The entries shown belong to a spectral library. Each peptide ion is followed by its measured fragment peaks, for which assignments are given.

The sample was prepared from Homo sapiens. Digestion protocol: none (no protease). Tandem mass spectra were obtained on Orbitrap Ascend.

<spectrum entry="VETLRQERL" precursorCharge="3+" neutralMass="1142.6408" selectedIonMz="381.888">
<mass>1044.580 1026.569 999.555 931.496 915.537 913.484 898.509 871.512 834.504 814.489 802.453 797.464 758.426 757.383 739.373 701.405 684.379 628.341 571.297 545.304 504.784 498.272 444.240 431.754 288.203 271.177 241.107 229.118 215.139 213.087 201.124 187.144 175.119 136.076 129.103 120.081 110.071</mass>
<y>100 27 2 53 68 17 3 7 2 4 37 3 4 2 1 5 7 2 1 4 2 2 1 1 3 1 3 3 1 1 10 4 2 1 1 3 2</y>
<label>"y8" "y8-H2O" "" "" "y7" "" "y7-NH3" "" "" "y6" "" "y6-NH3" "" "" "" "y5" "y5-NH3" "" "" "y4" "" "b8-NH3(2+)" "" "" "y2" "y2-NH3" "" "b2" "internal TL" "" "a2" "internal TL-CO" "" "" "" "" ""</label>
</spectrum>
Est. probability: 0.99

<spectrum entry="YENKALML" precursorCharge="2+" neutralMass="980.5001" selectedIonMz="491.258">
<mass>981.577 850.412 835.424 833.493 832.418 818.449 800.445 778.382 762.454 761.452 761.373 742.355 734.315 719.373 706.382 691.378 689.404 688.364 671.314 661.410 661.297 657.318 629.282 614.772 606.288 600.776 575.344 558.308 538.298 535.251 455.215 444.265 427.268 387.711 371.175 314.184 293.113 277.119 265.119 263.142 253.119 251.151 249.124 246.182 243.146 240.135 231.098 223.108 219.135 217.083 215.139 203.139 202.087 191.118 189.087 187.108 166.086 147.044 136.076 132.102 129.102 120.081 119.049 110.071</mass>
<y>27 35 17 22 7 16 7 7 67 10 7 9 8 59 44 7 32 10 8 7 7 9 10 8 21 8 15 12 8 7 8 6 9 10 9 7 22 25 49 24 9 7 33 7 8 11 7 6 10 11 8 14 8 15 14 8 10 6 100 45 20 91 8 8</y>
<label>"" "b7" "" "" "" "y7" "" "" "" "" "" "" "" "b6" "" "a6" "y6" "" "" "" "" "" "" "" "b5" "" "" "" "" "b4" "" "internal KALM" "internal NKAL" "" "" "internal NKA" "b2" "" "a2" "y2" "" "" "" "" "" "" "" "" "" "" "" "" "" "" "" "" "" "" "immonium Y" "y1" "" "" "" ""</label>
</spectrum>
Est. probability: 0.99